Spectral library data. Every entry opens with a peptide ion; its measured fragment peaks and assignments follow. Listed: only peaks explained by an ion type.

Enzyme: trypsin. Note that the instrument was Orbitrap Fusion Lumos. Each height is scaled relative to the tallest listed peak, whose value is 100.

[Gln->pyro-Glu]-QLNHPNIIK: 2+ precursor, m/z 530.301
```
> [110.071, 35%] = Imm-H
> [129.102, 33%] = y(1)-18
> [130.086, 30%] = y(1)-17
> [147.112, 54%] = y(1)
> [212.102, 10%] = int. PN
> [260.196, 20%] = y(2)
> [325.186, 23%] = int. PNI
> [448.229, 48%] = a(4)
> [476.224, 39%] = b(4)
> [584.376, 65%] = y(5)
> [687.319, 68%] = b(6)
> [721.435, 14%] = y(6)
> [772.409, 57%] = a(7)
> [783.379, 10%] = b(7)-17
> [800.403, 100%] = b(7)
> [885.486, 10%] = a(8)
> [913.486, 31%] = b(8)
```
Estimated confidence: secure

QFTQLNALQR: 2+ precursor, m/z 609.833
```
> [101.071, 9%] = a(1)
> [120.081, 9%] = Imm-F
> [175.119, 16%] = y(1)
> [212.103, 6%] = int. TQ-18
> [230.111, 7%] = int. TQ
> [248.139, 28%] = a(2)
> [258.123, 14%] = b(2)-18
> [259.106, 7%] = b(2)-17
> [276.133, 10%] = b(2)
> [286.150, 6%] = y(2)-17
> [303.177, 13%] = y(2)
> [359.171, 18%] = b(3)-18
> [360.153, 15%] = b(3)-17
> [377.181, 8%] = b(3)
> [416.260, 13%] = y(3)
> [487.300, 20%] = y(4)
> [488.218, 5%] = b(4)-17
> [601.337, 99%] = y(5)
> [714.426, 65%] = y(6)
> [825.459, 18%] = y(7)-17
> [842.480, 36%] = y(7)
> [926.505, 5%] = y(8)-17
> [943.529, 100%] = y(8)
> [1090.595, 11%] = y(9)
```
Estimated confidence: secure

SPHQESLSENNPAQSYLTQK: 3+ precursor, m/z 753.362
```
> [101.071, 12%] = Imm-Q
> [110.071, 11%] = Imm-H
> [129.102, 8%] = y(1)-18
> [141.102, 9%] = int. PA-28
> [147.112, 15%] = y(1)
> [169.097, 9%] = int. PA
> [258.143, 10%] = y(2)-17
> [266.124, 11%] = int. HQ
> [297.154, 15%] = int. PAQ
> [304.139, 9%] = b(3)-18
> [376.219, 26%] = y(3)
> [489.303, 13%] = y(4)
> [579.251, 10%] = b(5)
> [652.367, 14%] = y(5)
> [739.396, 32%] = y(6)
> [761.361, 14%] = b(7)-18
> [779.370, 8%] = b(7)
> [848.390, 8%] = b(8)-18
> [849.435, 8%] = y(7)-18
> [850.432, 21%] = y(7)-17
> [867.456, 34%] = y(7)
> [938.493, 25%] = y(8)
> [995.446, 10%] = b(9)
> [1035.547, 100%] = y(9)
> [1109.482, 14%] = b(10)
> [1206.508, 14%] = b(11)-17
> [1223.519, 12%] = b(11)
```
Estimated confidence: secure

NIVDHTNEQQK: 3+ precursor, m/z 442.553
```
> [101.071, 10%] = Imm-Q
> [110.071, 31%] = Imm-H
> [129.102, 39%] = y(1)-18
> [130.086, 14%] = y(1)-17
> [147.113, 26%] = y(1)
> [200.139, 100%] = a(2)
> [239.114, 23%] = int. HT
> [253.093, 29%] = int. DH
> [257.160, 9%] = y(2)-18
> [258.143, 16%] = y(2)-17
> [275.170, 12%] = y(2)
> [352.158, 16%] = int. VDH
> [386.205, 10%] = y(3)-17
> [532.267, 13%] = y(4)
> [646.314, 16%] = y(5)
> [730.336, 9%] = y(6)-17
> [747.362, 52%] = y(6)
> [866.408, 38%] = y(7)-18
> [884.418, 65%] = y(7)
> [981.432, 48%] = y(8)-18
> [999.445, 60%] = y(8)
> [1080.503, 29%] = y(9)-18
> [1098.516, 49%] = y(9)
```
Estimated confidence: secure

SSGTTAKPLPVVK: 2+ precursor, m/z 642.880
```
> [129.102, 58%] = y(1)-18
> [130.086, 29%] = y(1)-17
> [147.076, 16%] = a(2)
> [147.113, 64%] = y(1)
> [175.071, 17%] = b(2)
> [197.128, 12%] = int. PV
> [214.082, 16%] = b(3)-18
> [228.171, 8%] = y(2)-18
> [246.181, 60%] = y(2)
> [296.196, 15%] = int. PVV
> [315.130, 9%] = b(4)-18
> [333.140, 12%] = b(4)
> [407.267, 14%] = int. PLPV
> [416.176, 18%] = b(5)-18
> [442.301, 73%] = y(4)
> [487.214, 19%] = b(6)-18
> [505.223, 10%] = b(6)
> [527.338, 8%] = y(10)^2
> [633.315, 13%] = b(7)
> [633.877, 16%] = p-18^2
> [652.438, 100%] = y(6)
> [780.532, 42%] = y(7)
> [843.457, 57%] = b(9)
> [851.568, 42%] = y(8)
> [922.496, 13%] = b(10)-18
> [940.505, 27%] = b(10)
> [952.616, 51%] = y(9)
> [1011.579, 8%] = a(11)
> [1039.575, 63%] = b(11)
> [1110.686, 23%] = y(11)
> [1138.637, 17%] = b(12)
> [1197.718, 21%] = y(12)
```
Estimated confidence: secure